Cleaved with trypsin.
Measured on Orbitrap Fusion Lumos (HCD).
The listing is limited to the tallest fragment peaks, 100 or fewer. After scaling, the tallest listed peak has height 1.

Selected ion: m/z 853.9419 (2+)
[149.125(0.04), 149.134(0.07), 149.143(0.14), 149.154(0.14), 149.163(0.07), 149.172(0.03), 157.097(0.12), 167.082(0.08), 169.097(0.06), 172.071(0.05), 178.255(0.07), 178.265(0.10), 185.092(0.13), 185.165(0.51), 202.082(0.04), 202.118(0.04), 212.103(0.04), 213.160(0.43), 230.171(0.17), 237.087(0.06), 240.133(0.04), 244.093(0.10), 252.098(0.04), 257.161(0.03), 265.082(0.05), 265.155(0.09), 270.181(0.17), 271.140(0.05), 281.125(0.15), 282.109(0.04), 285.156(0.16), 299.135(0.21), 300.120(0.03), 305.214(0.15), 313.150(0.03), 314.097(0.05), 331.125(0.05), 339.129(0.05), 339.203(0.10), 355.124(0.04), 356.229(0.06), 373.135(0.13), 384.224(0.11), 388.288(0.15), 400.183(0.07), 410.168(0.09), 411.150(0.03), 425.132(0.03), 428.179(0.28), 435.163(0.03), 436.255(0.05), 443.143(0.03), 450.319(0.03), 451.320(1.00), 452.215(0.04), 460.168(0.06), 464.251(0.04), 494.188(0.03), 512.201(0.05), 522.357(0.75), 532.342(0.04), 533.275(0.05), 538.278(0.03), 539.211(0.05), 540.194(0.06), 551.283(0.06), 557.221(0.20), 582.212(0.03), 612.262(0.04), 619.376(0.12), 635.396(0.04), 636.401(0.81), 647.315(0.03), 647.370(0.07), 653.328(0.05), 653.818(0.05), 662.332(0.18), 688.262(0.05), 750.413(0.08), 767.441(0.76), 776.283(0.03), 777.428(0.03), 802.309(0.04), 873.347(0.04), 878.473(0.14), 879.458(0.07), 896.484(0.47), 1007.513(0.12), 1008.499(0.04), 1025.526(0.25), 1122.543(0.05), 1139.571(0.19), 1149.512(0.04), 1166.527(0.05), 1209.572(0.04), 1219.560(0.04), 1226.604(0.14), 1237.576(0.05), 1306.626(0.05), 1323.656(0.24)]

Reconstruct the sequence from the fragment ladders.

The precursor sits at m/z 853.9419 with charge 2+, so the neutral mass is 1705.869 Da.

y ladder, starting at 19.018 for water plus a proton, read from the C-terminus:
y1 451.320: +432.302 = K(+304.21)
y2 522.357: +71.037 = A
y3 636.401: +114.044 = N
y4 767.441: +131.040 = M
y5 896.484: +129.043 = E
y6 1025.526: +129.042 = E
y7 1139.571: +114.045 = N
y8 1226.604: +87.033 = S
y9 1323.656: +97.052 = P
What is left from the last y ion to MH+: 383.22 = a gap that this step does not resolve

Series: b; read from: N-terminus; start: a proton (1.007):
b2 213.160: +212.153 = a mass that would fit L/I + V
b3 270.181: +57.021 = G
b4 384.224: +114.043 = N

Reading, N- to C-terminus: {212.153}GNPSNEEMNAK(tmtpro) (unresolved stretches are given as masses).

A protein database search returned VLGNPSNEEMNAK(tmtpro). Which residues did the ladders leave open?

- VL: calculated 212.152, observed 212.153
Peptide mass: 1705.863 Da (calculated).

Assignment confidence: 0.99
Peak assignments:
mz,ion
451.320,y1
636.401,y3
767.441,y4
522.357,y2
185.165,a2
896.484,y5
213.160,b2
428.179,int(PSNE)
1025.526,y6
1323.656,y9
299.135,int(NPS)
557.221,int(PSNEE)
1139.571,y7
662.332,y9^2
270.181,b3
285.156,int(LGN)
305.214,intact tag
281.125,int(NPS-H2O)
1226.604,y8
878.473,y5-H2O
185.092,int(PS)
373.135,int(NEE)
619.376,y3-NH3
157.097,int(PS-CO)
1007.513,y6-H2O
384.224,b4
244.093,int(NE)
750.413,y4-NH3
167.082,int(PS-H2O)
879.458,y5-NH3
551.283,b6-NH3
460.168,int(SNEE)
356.229,a4
653.818,y9-NH3^2
688.262,int(PSNEEM)
653.328,y9-H2O^2
172.071,int(GN)
1306.626,y9-NH3
331.125,int(SNE)
1122.543,y7-NH3
464.251,b5-NH3
202.082,int(SN)
212.103,int(NP)
1209.572,y8-NH3
1008.499,y6-NH3
355.124,int(NEE-H2O)